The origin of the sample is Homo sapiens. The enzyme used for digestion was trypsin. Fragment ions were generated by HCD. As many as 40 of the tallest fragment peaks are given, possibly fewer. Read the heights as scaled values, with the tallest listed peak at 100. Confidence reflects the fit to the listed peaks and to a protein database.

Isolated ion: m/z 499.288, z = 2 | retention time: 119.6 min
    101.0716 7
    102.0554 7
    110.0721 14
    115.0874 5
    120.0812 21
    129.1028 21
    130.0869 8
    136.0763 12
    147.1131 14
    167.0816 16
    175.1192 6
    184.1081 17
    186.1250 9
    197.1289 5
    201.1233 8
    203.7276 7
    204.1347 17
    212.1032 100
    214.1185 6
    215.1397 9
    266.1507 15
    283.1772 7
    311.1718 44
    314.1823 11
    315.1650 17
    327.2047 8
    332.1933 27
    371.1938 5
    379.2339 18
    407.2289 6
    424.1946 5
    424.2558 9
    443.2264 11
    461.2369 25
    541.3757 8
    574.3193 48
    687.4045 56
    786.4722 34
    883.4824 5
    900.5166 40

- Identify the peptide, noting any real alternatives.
  PNVLLEQGK (near certain)

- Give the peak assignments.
  imm. Q	101.0716
imm. E	102.0554
y1-18	129.1028
y1-17	130.0869
y1	147.1131
a2	184.1081
y2-18	186.1250
y2	204.1347
b2	212.1032
internal-NV	214.1185
a3	283.1772
b3	311.1718
y3-18	314.1823
y3-17	315.1650
internal-NVL	327.2047
y3	332.1933
internal-LEQ	371.1938
b4-17	407.2289
b4	424.2558
y4-18	443.2264
y4	461.2369
y5	574.3193
y6	687.4045
y7	786.4722
y8-17	883.4824
y8	900.5166

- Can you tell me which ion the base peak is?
  m/z 212.1032: b2, the first 2 residues (PN), charge 1+.

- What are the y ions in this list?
  y1, y2, y3, y4, y5, y6, y7 and y8.

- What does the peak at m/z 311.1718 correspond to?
  m/z: 311.1718 | Ion: b3 | Description: the first 3 residues (PNV), charge 1+